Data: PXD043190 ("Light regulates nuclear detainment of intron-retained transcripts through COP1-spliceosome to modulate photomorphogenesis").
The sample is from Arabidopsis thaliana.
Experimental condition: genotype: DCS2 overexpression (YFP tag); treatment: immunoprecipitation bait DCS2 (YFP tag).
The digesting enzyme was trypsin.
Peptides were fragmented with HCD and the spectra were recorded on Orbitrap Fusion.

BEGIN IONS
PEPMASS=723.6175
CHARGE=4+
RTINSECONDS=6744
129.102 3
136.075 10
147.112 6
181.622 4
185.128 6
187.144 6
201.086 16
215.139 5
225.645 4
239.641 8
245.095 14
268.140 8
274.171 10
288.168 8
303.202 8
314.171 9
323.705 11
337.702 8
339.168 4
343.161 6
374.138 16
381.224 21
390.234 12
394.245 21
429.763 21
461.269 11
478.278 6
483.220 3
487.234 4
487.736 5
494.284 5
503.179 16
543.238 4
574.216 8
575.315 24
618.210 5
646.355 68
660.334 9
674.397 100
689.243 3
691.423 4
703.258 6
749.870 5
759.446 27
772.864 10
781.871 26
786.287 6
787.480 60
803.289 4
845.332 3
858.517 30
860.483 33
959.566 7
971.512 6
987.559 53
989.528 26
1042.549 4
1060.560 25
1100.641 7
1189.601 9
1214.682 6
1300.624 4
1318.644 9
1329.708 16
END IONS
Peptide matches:
#1 [Gln->pyro-Glu]-QRIPPVLAELNDPM[Oxidation]EEAETIANASGVK 99%
Modified residues: cyclisation to pyroglutamate on the N-terminus and oxidation on M14 | Calculated mass: 2890.4382 Da | Precursor mass error: +0.9 ppm | Intensity explained: 87% | Backbone bonds with an ion: 22 of 26 | Precursor neutral mass: 2890.441 Da | Order taken from the database: Q1-R2, P13-M14, T19-I20, G25-V26
Fragment annotation: b6 at 674.40, y7 at 646.36, b7 at 787.48, b9 at 987.56, y9 at 860.48, b8 at 858.52, y15^2 at 781.87, y10 at 989.53, y11 at 1060.56, y6 at 575.32, b8^2 at 429.76, b3 at 381.22, b7^2 at 394.25, int. PM[Oxidation]E at 374.14, int. PM[Oxidation]EE at 503.18, b12 at 1329.71, int. AE at 201.09, int. PM[Oxidation] at 245.10, y4 at 390.23, y5 at 461.27, y15-H2O^2 at 772.86, int. LAE at 314.17, y12 at 1189.60, y13 at 1318.64, int. PM[Oxidation]EEA at 574.22, b5^2 at 288.17, b6^2 at 337.70, b4^2 at 239.64, y3 at 303.20, b2 at 268.14, a9 at 959.57, b10 at 1100.64, int. LA at 185.13, y1 at 147.11, int. PM[Oxidation]EEAE at 703.26, b4 at 478.28, y10-H2O at 971.51, b11 at 1214.68, int. TI-CO at 187.14, int. LND at 343.16, y15-CH4SO^2 at 749.87, int. TI at 215.14, b9^2 at 494.28, y11-H2O at 1042.55, y13-H2O at 1300.62, y1-H2O at 129.10